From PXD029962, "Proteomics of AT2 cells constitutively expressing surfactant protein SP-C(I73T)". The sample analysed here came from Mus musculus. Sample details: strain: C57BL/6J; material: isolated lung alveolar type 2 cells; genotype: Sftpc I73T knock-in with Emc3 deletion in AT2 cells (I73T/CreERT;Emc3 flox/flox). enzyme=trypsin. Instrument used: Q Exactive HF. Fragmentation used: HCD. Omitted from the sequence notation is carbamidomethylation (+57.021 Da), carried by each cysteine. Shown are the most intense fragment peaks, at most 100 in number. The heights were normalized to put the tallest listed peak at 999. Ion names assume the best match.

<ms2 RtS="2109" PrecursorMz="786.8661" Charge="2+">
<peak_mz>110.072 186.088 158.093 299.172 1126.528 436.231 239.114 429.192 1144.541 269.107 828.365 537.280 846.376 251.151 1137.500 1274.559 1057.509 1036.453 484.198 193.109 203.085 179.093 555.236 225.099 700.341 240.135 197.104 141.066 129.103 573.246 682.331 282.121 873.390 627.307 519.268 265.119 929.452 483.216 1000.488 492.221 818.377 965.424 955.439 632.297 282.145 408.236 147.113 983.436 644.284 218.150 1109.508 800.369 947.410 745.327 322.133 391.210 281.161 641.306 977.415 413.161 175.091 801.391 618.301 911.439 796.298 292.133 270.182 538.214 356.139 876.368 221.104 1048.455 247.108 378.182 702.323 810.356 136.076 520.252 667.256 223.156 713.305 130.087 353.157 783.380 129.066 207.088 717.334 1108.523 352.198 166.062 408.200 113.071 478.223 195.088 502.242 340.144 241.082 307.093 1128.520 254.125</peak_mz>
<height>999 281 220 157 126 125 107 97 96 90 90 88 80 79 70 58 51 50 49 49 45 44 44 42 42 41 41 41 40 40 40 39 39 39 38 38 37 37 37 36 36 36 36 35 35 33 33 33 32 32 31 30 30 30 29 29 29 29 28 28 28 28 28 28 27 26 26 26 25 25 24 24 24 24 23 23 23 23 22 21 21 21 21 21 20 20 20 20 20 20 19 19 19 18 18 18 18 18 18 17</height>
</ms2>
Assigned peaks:
292.133,y3
429.192,y4
573.246,y6
644.284,y7
873.390,y9
1036.453,y10
1137.500,y11
1274.559,y12
186.088,b2
299.172,b3
436.231,b4
537.280,b5
700.341,b6
801.391,b7
929.452,b8
1000.488,b9
1057.509,b10
1144.541,b11
641.306,b12++
555.236,y6-H2O
281.161,b3-H2O
282.145,b3-NH3
519.268,b5-H2O
520.252,b5-NH3
682.331,b6-H2O
783.380,b7-H2O
911.439,b8-H2O
1126.528,b11-H2O
632.297,b12-H2O++
158.093,a2
408.236,a4
129.066,internal AG
175.091,internal MA-CO
197.104,internal SH-CO
203.085,internal MA
207.088,internal SH-H2O
221.104,internal HT-H2O
223.156,internal IH-CO
225.099,internal SH
239.114,internal HT
247.108,internal TY-H2O
251.151,internal IH
265.119,internal TY
269.107,internal HM
282.121,internal GSH
340.144,internal HMA
352.198,internal IHT
353.157,internal AGSH
356.139,internal SHM
413.161,internal GSHM
110.072,immonium H
136.076,immonium Y
Match: NAIHTYTQAGSHMAA, probability 99%
Modifications: none | Formula: C66H101N21O22S | Monoisotopic mass: 1571.7151 Da | Precursor mass error: +1.6 ppm | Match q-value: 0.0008 | Species: Mus musculus | Observed mass: 1571.718 Da